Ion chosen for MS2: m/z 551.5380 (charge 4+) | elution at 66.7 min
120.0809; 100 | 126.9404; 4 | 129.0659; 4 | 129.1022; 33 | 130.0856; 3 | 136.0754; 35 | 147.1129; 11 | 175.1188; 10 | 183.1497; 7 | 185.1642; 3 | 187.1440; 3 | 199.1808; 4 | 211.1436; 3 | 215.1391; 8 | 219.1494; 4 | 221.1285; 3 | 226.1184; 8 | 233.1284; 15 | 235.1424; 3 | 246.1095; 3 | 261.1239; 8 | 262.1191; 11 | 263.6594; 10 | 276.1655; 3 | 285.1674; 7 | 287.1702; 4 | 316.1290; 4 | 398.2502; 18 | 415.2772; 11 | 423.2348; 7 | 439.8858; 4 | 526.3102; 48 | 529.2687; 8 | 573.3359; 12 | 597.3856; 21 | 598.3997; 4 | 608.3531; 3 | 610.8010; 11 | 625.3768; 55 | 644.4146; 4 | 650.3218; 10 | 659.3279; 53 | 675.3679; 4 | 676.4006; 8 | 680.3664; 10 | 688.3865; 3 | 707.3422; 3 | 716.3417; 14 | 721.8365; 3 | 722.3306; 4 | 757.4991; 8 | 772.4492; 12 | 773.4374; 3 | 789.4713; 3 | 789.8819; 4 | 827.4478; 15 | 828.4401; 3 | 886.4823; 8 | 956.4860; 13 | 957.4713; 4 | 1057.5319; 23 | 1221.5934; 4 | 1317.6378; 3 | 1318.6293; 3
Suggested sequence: RQLQVFNPYTEFKEFTR (0.99)
Chemical formula: C102H151N27O28
Theoretical neutral mass: 2202.1222 Da
Precursor error: +0.3 ppm
Precursor neutral mass: 2202.123 Da
Order taken from the database: R1-Q2, K13-E14
Fragment assignments: 175.1188: y1 | 276.1655: y2 | 423.2348: y3 | 680.3664: y5 | 827.4478: y6 | 956.4860: y7 | 1057.5319: y8 | 529.2687: y8^2 | 610.8010: y9^2 | 1317.6378: y10 | 659.3279: y10^2 | 439.8858: y10^3 | 716.3417: y11^2 | 789.8819: y12^2 | 285.1674: b2 | 398.2502: b3 | 526.3102: b4 | 263.6594: b4^2 | 625.3768: b5 | 772.4492: b6 | 886.4823: b7 | 650.3218: y10-18^2 | 707.3422: y11-18^2 | 608.3531: b5-17 | 597.3856: a5 | 233.1284: internal PY-28 | 261.1239: internal PY | 262.1191: internal FN | 120.0809: imm. F | 136.0754: imm. Y

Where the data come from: The proteins were cleaved with trypsin. The technique used to fragment the peptides was HCD.